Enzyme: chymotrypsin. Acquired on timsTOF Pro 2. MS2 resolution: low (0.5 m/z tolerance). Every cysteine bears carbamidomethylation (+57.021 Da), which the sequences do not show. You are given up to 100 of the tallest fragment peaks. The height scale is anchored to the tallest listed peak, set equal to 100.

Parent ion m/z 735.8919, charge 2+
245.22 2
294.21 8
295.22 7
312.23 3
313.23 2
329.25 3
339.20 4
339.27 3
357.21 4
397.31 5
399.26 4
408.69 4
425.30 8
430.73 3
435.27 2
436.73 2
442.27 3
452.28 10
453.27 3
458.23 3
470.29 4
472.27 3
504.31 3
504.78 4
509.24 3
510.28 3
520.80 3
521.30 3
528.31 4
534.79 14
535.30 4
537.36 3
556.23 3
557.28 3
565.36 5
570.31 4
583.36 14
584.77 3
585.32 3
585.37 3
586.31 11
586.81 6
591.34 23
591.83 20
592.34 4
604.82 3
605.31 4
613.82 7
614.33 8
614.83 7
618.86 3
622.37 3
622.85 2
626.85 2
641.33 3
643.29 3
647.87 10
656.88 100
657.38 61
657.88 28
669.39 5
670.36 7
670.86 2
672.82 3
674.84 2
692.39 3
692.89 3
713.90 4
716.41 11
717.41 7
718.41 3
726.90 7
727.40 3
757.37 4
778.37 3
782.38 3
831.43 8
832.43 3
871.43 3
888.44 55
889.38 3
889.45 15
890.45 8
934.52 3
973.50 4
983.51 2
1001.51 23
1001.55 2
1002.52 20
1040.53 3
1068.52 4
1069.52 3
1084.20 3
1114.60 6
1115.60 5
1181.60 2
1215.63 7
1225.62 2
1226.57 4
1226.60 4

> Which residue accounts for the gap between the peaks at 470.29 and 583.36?
Spacing 113.07 -> leucine or isoleucine (L/I), residue mass 113.08.

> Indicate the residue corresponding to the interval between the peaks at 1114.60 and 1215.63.
They sit 101.03 apart, and that matches threonine (T) (residue mass 101.05).

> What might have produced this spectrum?
#1 SAPTLLGDERDAIL, probability 99%

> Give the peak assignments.
245.22 → y2
329.25 → a4
339.20 → b4-H2O
357.21 → b4
442.27 → a5
452.28 → b5-H2O
453.27 → b5-H2O+i
470.29 → b5
565.36 → b6-H2O
570.31 → y5-NH3
583.36 → b6
622.37 → b7-H2O
647.87 → y12-H2O²⁺
656.88 → y12²⁺
716.41 → y6
717.41 → y6+i
831.43 → y7
832.43 → y7+i
871.43 → y8-NH3
888.44 → y8
889.38 → y8+i
983.51 → y9-H2O
1001.51 → y9
1040.53 → b10
1114.60 → y10
1115.60 → y10+i
1215.63 → y11
1226.60 → b12

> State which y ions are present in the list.
y2, y6, y7, y8, y9, y10, y11 and y12.

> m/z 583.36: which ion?
The peak at m/z 583.36 is assigned to b6, which represents the first 6 residues (SAPTLL), charge 1+.